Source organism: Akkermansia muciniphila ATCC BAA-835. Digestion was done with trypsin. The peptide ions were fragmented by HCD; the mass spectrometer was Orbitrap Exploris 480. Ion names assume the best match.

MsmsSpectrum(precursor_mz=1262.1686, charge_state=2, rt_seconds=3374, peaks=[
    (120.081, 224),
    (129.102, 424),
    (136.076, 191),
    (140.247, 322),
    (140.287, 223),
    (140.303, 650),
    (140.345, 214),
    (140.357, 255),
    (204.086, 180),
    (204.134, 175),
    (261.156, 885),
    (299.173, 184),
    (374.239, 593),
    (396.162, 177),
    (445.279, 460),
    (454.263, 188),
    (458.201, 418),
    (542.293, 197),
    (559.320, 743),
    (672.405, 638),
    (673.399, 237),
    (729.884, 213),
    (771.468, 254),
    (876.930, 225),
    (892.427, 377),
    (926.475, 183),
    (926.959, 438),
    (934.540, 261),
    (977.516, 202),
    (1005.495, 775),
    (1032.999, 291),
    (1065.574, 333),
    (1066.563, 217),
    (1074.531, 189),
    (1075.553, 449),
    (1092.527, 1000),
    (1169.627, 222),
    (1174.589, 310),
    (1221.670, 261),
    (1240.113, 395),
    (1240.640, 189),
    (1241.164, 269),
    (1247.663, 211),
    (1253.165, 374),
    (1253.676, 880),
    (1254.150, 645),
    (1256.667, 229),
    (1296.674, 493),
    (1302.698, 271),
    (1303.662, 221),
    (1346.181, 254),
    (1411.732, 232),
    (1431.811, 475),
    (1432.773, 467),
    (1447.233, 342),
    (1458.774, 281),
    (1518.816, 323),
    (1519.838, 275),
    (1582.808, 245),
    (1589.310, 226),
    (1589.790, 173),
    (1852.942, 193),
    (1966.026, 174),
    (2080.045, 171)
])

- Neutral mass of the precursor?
  Evaluating 2 × (m/z − 1.00728) gives 2522.323 Da.

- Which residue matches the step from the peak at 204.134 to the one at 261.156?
  That is a gap of 57.022, so it matches glycine (G) (residue mass 57.021).

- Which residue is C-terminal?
  The residue is lysine (K).

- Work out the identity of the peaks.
  y2 +GK (204.134) | y3 +G (261.156) | y4 +L (374.239) | y5 +A (445.279) | y6 +N (559.320) | y7 +L (672.405) | y8 +V (771.468) | y9 +Y (934.540) | y10 +M (1065.574) | y12 +GV (1221.670) | y14 +PL (1431.811) | y15 +S (1518.816) | b4 (458.201) | b8 (892.427) | b9 +L (1005.495) | b10 +S (1092.527) | b14 (1458.774) | b14(2+) (729.884) | b15 +M (1589.790) | b16(2+) +Y (876.930) | b17(2+) +V (926.475) | b20(2+) +LNA (1075.553) | y1-H2O (129.102) | y6-NH3 (542.293) | b10-H2O (1074.531) | b20-H2O(2+) (1066.563) | precursor-H2O(2+) (1253.165) | precursor-NH3(2+) (1253.676) | int. LNA (299.173) | immonium Y (136.076)

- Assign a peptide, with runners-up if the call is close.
  GERDGYTLLSPLGVMYVLNALGGK
Est. probability: 0.99
Lower-ranked matches: n/a

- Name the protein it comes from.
  Argininosuccinate synthase (argG, B2UP27), residues 254 to 277.